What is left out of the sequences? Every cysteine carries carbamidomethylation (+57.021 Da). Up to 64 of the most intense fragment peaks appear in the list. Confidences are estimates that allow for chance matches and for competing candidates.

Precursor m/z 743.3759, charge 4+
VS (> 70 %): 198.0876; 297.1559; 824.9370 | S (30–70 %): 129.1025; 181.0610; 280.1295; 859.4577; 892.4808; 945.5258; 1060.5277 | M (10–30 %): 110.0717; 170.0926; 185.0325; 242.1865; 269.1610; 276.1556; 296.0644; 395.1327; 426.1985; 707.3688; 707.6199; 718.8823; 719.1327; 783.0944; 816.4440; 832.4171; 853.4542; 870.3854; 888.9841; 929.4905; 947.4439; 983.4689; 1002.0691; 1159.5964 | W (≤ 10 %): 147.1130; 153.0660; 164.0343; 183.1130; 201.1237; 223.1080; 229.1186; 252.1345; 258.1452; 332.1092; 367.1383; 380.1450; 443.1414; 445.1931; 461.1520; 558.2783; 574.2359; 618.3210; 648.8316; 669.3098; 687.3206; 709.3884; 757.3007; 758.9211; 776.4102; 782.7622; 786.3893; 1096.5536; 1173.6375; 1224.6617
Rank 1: S[Phospho]QVETDDLILKPGVVHVIDVDRGEEK - 0.99
Modified residues: phosphorylation on S1 | Precursor error: -0.1 ppm | Bond coverage: 17 of 25 | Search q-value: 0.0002 | Source protein: Aquaporin-4 (AQP4, P55087) | Organism: Homo sapiens | Observed mass: 2969.474 Da | Residues the ladder does not order: S1-Q2, D6-L8, G13-V15, V20-D21, R22-E24
Peak labels: 147.1130 y1 +K; 276.1556 y2 +E; 618.3210 y5 +RGE; 832.4171 y7 +VD; 947.4439 y8 +D; 1060.5277 y9 +I; 1159.5964 y10 +V; 648.8316 y11²⁺ +H; 776.4102 y14²⁺ +GVV; 824.9370 y15²⁺ +P; 888.9841 y16²⁺ +K; 945.5258 y17²⁺ +L; 1002.0691 y18²⁺ +I; 1173.6375 y21²⁺ +DDL; 782.7622 y21³⁺; 816.4440 y22³⁺ +T; 859.4577 y23³⁺ +E; 892.4808 y24³⁺ +V; 296.0644 b2 +S[Phospho]Q; 395.1327 b3 +V; 129.1025 y1-H2O; 258.1452 y2-H2O; 445.1931 y4-NH3; 198.0876 b2-H3PO4; 297.1559 b3-H3PO4; 426.1985 b4-H3PO4; 757.3007 b7-H3PO4; 870.3854 b8-H3PO4; 983.4689 b9-H3PO4; 1096.5536 b10-H3PO4; 367.1383 a3; 718.8823 p-H3PO4⁴⁺; 201.1237 VE-CO internal; 229.1186 VE internal; 242.1865 LK internal; 332.1092 TDD internal; 461.1520 ETDD internal; 110.0717 imm(H); 719.1327 p-H3PO4⁴⁺+i; 783.0944 y21³⁺+i

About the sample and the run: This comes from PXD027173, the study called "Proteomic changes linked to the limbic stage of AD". Species of origin: Homo sapiens. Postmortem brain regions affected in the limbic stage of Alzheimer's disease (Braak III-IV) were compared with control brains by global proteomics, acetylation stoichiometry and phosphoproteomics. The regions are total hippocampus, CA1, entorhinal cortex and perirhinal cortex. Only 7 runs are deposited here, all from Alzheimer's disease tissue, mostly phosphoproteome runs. Digestion protease: trypsin. Instrument used: Q Exactive HF. Fragmentation used: HCD.